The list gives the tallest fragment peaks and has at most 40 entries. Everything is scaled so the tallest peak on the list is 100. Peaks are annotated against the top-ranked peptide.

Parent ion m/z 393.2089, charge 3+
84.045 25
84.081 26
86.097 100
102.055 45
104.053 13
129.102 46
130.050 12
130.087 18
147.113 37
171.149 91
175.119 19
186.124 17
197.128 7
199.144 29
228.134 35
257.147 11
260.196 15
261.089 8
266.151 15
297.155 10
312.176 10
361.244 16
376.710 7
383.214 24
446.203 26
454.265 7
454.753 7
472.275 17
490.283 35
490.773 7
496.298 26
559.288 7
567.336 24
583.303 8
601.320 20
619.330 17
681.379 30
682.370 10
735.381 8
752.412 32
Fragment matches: [(147.113, "y1 +K"), (260.196, "y2 +I"), (361.244, "y3 +T"), (490.283, "y4 +E"), (619.330, "y5 +E"), (186.124, "b2 +GK"), (446.203, "b4 +ME"), (559.288, "b5 +L"), (129.102, "y1-H2O"), (130.087, "y1-NH3"), (472.275, "y4-H2O"), (601.320, "y5-H2O"), (84.045, "Imm-E-H2O"), (84.081, "Imm-K-NH3"), (86.097, "Imm-L/I"), (102.055, "Imm-E"), (104.053, "Imm-M")]
Best hit: GKMELEETIK
Confidence: confident
Modified residues: none
Monoisotopic mass: 1176.6060 Da
Error: -1.0 ppm
Share of listed intensity explained: 52%
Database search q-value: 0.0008
Organism: Bos taurus
Likely co-fragmented peptide: VVAGVANALAHR [z=3] - y1 175.119, b2 199.144, y2 312.176, y3 383.214, y4 496.298, y5 567.336, y6 681.379, y7 752.412

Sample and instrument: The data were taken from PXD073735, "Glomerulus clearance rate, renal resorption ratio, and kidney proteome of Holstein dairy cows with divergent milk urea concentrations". organism=Bos taurus. Conditions of this sample: strain: German Holstein; material: kidney cortex and medulla; medium: total mixed ration, 15% crude protein. Proteins were digested with trypsin. MS used: Q Exactive HF.